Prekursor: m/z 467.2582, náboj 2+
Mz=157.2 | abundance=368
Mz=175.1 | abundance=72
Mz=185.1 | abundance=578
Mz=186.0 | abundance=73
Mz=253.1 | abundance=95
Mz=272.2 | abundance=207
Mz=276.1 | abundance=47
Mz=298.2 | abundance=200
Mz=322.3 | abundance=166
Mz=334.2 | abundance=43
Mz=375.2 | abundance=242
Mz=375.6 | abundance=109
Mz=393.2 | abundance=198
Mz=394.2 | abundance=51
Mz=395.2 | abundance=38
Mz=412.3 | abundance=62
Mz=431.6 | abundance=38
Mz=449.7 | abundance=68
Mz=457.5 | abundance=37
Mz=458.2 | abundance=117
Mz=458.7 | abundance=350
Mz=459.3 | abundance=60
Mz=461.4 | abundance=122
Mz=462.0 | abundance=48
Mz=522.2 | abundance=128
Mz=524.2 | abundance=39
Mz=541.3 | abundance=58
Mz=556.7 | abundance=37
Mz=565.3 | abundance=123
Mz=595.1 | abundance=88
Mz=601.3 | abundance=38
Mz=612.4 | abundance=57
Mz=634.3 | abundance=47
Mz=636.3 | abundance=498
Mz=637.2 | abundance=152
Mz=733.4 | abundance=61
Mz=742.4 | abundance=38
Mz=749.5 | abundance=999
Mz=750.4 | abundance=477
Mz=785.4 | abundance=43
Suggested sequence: AILNEAFR - 0.99
Mods: none | Theoretical neutral mass: 932.5080 Da | Mass error: -6.5 ppm | Intensity explained: 75% | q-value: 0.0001 | Protein: PRP1 splicing factor N-terminal domain-containing protein (AB1Y20_001485, A0AB34K8T4) | Position in protein: 589-596 | Taxon: Prymnesium parvum
Peak identities:
Mz=157.2 | abundance=368 | assignment=a2
Mz=175.1 | abundance=72 | assignment=y1
Mz=185.1 | abundance=578 | assignment=b2
Mz=186.0 | abundance=73 | assignment=?
Mz=253.1 | abundance=95 | assignment=?
Mz=272.2 | abundance=207 | assignment=?
Mz=276.1 | abundance=47 | assignment=?
Mz=298.2 | abundance=200 | assignment=b3
Mz=322.3 | abundance=166 | assignment=y2
Mz=334.2 | abundance=43 | assignment=?
Mz=375.2 | abundance=242 | assignment=y3-H2O or y6^2+
Mz=375.6 | abundance=109 | assignment=?
Mz=393.2 | abundance=198 | assignment=y3
Mz=394.2 | abundance=51 | assignment=?
Mz=395.2 | abundance=38 | assignment=?
Mz=412.3 | abundance=62 | assignment=b4
Mz=431.6 | abundance=38 | assignment=?
Mz=449.7 | abundance=68 | assignment=?
Mz=457.5 | abundance=37 | assignment=?
Mz=458.2 | abundance=117 | assignment=?
Mz=458.7 | abundance=350 | assignment=parent-H2O^2+
Mz=459.3 | abundance=60 | assignment=?
Mz=461.4 | abundance=122 | assignment=?
Mz=462.0 | abundance=48 | assignment=?
Mz=522.2 | abundance=128 | assignment=y4
Mz=524.2 | abundance=39 | assignment=b5-NH3
Mz=541.3 | abundance=58 | assignment=b5
Mz=556.7 | abundance=37 | assignment=?
Mz=565.3 | abundance=123 | assignment=?
Mz=595.1 | abundance=88 | assignment=?
Mz=601.3 | abundance=38 | assignment=?
Mz=612.4 | abundance=57 | assignment=b6
Mz=634.3 | abundance=47 | assignment=?
Mz=636.3 | abundance=498 | assignment=y5
Mz=637.2 | abundance=152 | assignment=y5 isotope
Mz=733.4 | abundance=61 | assignment=?
Mz=742.4 | abundance=38 | assignment=b7-NH3
Mz=749.5 | abundance=999 | assignment=y6
Mz=750.4 | abundance=477 | assignment=y6 isotope
Mz=785.4 | abundance=43 | assignment=?

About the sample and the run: Sample origin: Prymnesium parvum. The protease used was trypsin. Acquisition details: instrument Orbitrap Fusion, fragmentation CID. Expect fragment mass errors of up to 0.5 m/z.